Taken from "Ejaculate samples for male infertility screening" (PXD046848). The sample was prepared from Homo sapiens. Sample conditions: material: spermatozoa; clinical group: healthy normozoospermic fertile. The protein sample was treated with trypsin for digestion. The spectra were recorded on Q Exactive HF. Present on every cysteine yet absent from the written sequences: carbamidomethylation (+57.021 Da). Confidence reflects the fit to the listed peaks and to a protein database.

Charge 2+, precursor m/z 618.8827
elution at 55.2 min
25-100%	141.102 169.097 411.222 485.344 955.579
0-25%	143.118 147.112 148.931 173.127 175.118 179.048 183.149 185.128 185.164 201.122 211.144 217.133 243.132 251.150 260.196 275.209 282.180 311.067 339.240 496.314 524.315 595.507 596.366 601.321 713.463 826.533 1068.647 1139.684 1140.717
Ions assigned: y1 = 147.112; y2 = 275.209; y4 = 485.344; y6 = 713.463; y7 = 826.533; y8 = 955.579; y9 = 1068.647; y10 = 1139.684; b2 = 169.097; b3 = 282.180; b4 = 411.222; b5 = 524.315; y5-H2O = 596.366; a2 = 141.102; a5 = 496.314; int PI-CO = 183.149; int AL = 185.128; int PI = 211.144; int LE = 243.132; int PIK = 339.240
Candidates, best first:
* PALELVEPIKK	very strong
Formula: C58H101N13O16
Monoisotopic mass: 1235.7489 Da
Precursor mass error: +1.6 ppm
Intensity explained: 77%
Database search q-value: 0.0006
Organism: Homo sapiens
Precursor neutral mass: 1235.751 Da
Peptide ends: one end was not made by the enzyme